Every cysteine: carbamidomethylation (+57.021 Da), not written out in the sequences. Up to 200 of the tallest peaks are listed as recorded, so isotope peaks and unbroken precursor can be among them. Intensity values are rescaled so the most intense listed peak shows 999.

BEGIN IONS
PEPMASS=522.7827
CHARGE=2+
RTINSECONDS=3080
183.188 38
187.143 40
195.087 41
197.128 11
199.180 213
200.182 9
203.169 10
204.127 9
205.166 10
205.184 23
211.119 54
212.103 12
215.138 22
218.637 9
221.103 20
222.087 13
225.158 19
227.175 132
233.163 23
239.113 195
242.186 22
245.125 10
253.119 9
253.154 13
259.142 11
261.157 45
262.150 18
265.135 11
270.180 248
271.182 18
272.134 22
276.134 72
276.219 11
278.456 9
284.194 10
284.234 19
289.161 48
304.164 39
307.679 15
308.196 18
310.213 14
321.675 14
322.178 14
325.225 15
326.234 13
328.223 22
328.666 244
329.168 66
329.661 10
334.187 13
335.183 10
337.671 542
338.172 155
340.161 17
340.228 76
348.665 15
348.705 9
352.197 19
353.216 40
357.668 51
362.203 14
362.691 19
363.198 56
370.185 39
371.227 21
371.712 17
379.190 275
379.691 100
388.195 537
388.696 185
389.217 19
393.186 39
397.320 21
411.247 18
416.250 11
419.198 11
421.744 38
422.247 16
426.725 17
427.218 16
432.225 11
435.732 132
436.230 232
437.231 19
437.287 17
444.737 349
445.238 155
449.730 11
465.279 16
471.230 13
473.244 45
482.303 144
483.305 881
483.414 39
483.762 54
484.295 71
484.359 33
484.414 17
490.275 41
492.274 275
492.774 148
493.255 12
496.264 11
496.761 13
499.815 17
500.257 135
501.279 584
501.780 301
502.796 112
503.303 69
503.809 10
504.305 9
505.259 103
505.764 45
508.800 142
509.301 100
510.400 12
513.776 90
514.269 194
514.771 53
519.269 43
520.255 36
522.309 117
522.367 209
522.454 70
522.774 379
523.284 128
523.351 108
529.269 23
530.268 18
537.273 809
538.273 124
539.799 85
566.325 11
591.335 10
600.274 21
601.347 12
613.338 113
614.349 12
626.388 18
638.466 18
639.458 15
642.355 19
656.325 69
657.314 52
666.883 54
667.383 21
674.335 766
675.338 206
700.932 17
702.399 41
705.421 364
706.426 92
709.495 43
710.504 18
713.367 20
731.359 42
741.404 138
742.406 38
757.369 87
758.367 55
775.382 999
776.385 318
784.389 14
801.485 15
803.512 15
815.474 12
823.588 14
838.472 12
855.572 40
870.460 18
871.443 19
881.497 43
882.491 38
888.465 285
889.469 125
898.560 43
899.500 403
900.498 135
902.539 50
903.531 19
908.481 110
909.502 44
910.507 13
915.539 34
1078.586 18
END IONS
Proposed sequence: [Carbamyl]-LLTHTFNR, probability 99%
Molecular formula: C46H73N15O13
Theoretical neutral mass: 1043.5512 Da
Intensity explained: 49%
Backbone bonds with an ion: 6 of 7
Peaks accounted for: 187.143 [LT-CO internal] | 197.128 [LT-H2O internal] | 211.119 [TH-CO internal] | 215.138 [LT internal] | 221.103 [TH-H2O internal] | 239.113 [TH internal] | 242.186 [a(2)+] | 270.180 [b(2)+] | 271.182 [b(2)+ isotope] | 272.134 [y(2)-NH3+] | 289.161 [y(2)+] | 328.666 [y(5)-H2O++] | 329.168 [y(5)-H2O++ isotope] | 334.187 [LTH-H2O internal] | 337.671 [y(5)++] | 338.172 [y(5)++ isotope] | 340.161 [THT internal] | 352.197 [LTH internal] | 353.216 [b(3)-H2O+] | 371.227 [b(3)+] | 379.190 [y(6)-H2O++] | 379.691 [y(6)-H2O++ isotope] | 388.195 [y(6)++] | 388.696 [y(6)++ isotope] | 419.198 [y(3)-NH3+] | 426.725 [b(7)-H2O++] | 436.230 [y(3)+] | 437.231 [y(3)+ isotope] | 444.737 [y(7)++] | 445.238 [y(7)++ isotope] | 490.275 [b(4)-H2O+] | 513.776 [precursor-H2O++] | 514.269 [precursor-NH3++] | 514.771 [precursor-NH3++ isotope] | 519.269 [y(4)-H2O+] | 520.255 [y(4)-NH3+] | 537.273 [y(4)+] | 538.273 [y(4)+ isotope] | 656.325 [y(5)-H2O+] | 657.314 [y(5)-NH3+] | 674.335 [y(5)+] | 675.338 [y(5)+ isotope] | 757.369 [y(6)-H2O+] | 758.367 [y(6)-H2O+ isotope] | 775.382 [y(6)+] | 776.385 [y(6)+ isotope] | 871.443 [y(7)-NH3+] | 888.465 [y(7)+] | 889.469 [y(7)+ isotope]

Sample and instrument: Material from Homo sapiens was analysed. Experimental condition: strain: BT-474; material: cultured breast cancer cells; extract: full proteome, hydrophilic strong anion exchange fractionation; fraction: 2. The proteins were cleaved with trypsin. Fragmentation used: HCD.